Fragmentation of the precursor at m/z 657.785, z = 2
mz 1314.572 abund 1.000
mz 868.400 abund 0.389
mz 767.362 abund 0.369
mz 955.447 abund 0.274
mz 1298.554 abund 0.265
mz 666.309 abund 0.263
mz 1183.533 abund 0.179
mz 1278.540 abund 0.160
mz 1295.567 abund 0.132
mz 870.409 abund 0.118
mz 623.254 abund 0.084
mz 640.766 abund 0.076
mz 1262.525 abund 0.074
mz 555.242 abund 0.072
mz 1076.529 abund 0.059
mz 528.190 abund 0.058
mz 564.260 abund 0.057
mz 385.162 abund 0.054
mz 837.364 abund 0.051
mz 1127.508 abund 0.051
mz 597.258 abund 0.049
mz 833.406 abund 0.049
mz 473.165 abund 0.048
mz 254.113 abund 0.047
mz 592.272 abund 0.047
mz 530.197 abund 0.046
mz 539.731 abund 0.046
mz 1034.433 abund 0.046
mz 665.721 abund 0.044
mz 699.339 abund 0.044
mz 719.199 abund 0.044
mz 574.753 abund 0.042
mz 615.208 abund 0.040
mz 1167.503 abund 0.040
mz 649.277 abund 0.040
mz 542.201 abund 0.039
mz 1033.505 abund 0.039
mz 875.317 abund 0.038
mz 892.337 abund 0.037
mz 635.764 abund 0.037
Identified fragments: y5 = 666.309; y6 +T = 767.362; y7 +T = 868.400; y8 +S = 955.447; y11 +GGN = 1183.533; y11^2 = 592.272; b9 = 892.337; y10-NH3^2 = 555.242; b6-H2O = 530.197; b9-NH3 = 875.317; precursor-NH3^2 = 649.277; precursor = 1314.572
Best match: MGGNSTTNEFTR [99%]
Elemental formula: C52H83N17O21S
Theoretical neutral mass: 1313.5670 Da
Intensity explained: 59%
Cleavages seen: 6 of 11
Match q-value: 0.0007
Protein's organism: Periconia digitata
Neutral mass: 1313.555 Da

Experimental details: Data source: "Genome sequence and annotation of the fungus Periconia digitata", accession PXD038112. Organism(s): Periconia digitata. Experimental condition: strain: Y3 (CNCM I-4278); material: mycelium. Peptides were produced with trypsin as the protease. Recorded on timsTOF Pro.